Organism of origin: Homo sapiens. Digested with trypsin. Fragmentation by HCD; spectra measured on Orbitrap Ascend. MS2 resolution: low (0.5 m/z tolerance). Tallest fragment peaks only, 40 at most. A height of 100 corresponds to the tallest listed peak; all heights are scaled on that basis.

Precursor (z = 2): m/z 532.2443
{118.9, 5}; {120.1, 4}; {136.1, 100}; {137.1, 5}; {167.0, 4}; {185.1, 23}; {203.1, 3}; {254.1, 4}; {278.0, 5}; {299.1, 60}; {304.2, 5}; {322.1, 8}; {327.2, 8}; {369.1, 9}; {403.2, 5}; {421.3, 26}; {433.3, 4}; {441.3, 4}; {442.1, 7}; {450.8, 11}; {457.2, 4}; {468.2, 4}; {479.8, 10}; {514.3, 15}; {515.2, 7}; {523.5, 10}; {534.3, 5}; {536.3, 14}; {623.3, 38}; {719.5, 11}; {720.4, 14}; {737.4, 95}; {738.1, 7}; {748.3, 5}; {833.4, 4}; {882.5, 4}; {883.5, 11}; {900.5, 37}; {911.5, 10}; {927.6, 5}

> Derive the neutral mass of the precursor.
It is 1062.474 Da, since (m/z − 1.00728) × 2 gives that value.

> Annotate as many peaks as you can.
185.1 is y_1 | 322.1 is y_2 | 421.3 is y_3 | 536.3 is y_4 | 623.3 is y_5 | 737.4 is y_6 | 369.1 is y_6^2+ | 900.5 is y_7 | 450.8 is y_7^2+ | 327.2 is b_2 | 441.3 is b_3 | 304.2 is y_2-H2O | 403.2 is y_3-H2O | 720.4 is y_6-NH3 | 882.5 is y_7-H2O | 883.5 is y_7-NH3 | 299.1 is a_2 | 523.5 is parent-H2O^2+

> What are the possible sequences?
YYNSDVHR[Label:13C(6)15N(4)]
Chance of being right: 99%

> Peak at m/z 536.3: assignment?
That peak, m/z 536.3, is y_4: the last 4 residues (DVHR), charge 1+.